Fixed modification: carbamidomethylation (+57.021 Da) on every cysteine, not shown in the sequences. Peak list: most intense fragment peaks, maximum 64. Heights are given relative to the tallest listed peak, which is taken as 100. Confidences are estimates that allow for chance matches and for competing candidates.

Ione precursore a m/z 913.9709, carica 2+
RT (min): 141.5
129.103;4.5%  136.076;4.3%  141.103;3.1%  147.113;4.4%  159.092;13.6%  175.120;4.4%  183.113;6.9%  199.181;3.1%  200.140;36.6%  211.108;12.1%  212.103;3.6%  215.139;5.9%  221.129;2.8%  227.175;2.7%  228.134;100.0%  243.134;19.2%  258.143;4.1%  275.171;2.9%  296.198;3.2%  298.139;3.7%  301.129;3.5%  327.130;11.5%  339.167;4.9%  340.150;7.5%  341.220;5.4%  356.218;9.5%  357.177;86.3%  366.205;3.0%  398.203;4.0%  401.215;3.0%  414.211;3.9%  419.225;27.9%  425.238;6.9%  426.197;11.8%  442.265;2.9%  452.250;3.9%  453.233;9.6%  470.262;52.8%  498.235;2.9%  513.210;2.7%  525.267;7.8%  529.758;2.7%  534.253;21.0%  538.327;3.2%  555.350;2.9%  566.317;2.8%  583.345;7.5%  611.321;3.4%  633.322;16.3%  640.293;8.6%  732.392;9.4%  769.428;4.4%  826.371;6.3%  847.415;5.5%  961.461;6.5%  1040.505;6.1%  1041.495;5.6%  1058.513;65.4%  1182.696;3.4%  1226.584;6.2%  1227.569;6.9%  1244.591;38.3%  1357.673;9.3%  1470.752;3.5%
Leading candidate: NLELIWPNDVVDGSQK (99%)
Mods: none; Molecular formula: C81H127N21O27; Theoretical neutral mass: 1825.9210 Da; Precursor error: +3.4 ppm; Bond coverage: 13 of 15; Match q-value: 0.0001; Species: Caenorhabditis elegans; Precursor neutral mass: 1825.927 Da; Order not fixed by the main ion series: N1-L2, G13-S14
Annotated peaks: 147.113 (y1) | 275.171 (y2) | 419.225 (y4) | 534.253 (y5) | 633.322 (y6) | 732.392 (y7) | 847.415 (y8) | 961.461 (y9) | 1058.513 (y10) | 529.758 (y10 2+) | 1244.591 (y11) | 1357.673 (y12) | 1470.752 (y13) | 228.134 (b2) | 357.177 (b3) | 470.262 (b4) | 583.345 (b5) | 769.428 (b6) | 129.103 (y1-H2O) | 258.143 (y2-NH3) | 401.215 (y4-H2O) | 1040.505 (y10-H2O) | 1041.495 (y10-NH3) | 1226.584 (y11-H2O) | 1227.569 (y11-NH3) | 211.108 (b2-NH3) | 339.167 (b3-H2O) | 340.150 (b3-NH3) | 452.250 (b4-H2O) | 453.233 (b4-NH3) | 566.317 (b5-NH3) | 200.140 (a2) | 442.265 (a4) | 555.350 (a5) | 199.181 (internal LI-CO) | 212.103 (internal PN) | 215.139 (internal LE-CO) | 227.175 (internal LI) | 243.134 (internal LE) | 327.130 (internal PND) | 356.218 (internal LEL) | 426.197 (internal PNDV) | 513.210 (internal WPND) | 525.267 (internal PNDVV) | 640.293 (internal PNDVVD) | 159.092 (immonium W)

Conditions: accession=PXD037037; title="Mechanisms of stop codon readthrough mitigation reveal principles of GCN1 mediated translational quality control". The study's record names Caenorhabditis elegans and Homo sapiens. The proteins underwent trypsin digestion. For these measurements the instrument was Q Exactive HF and fragmentation was done by HCD.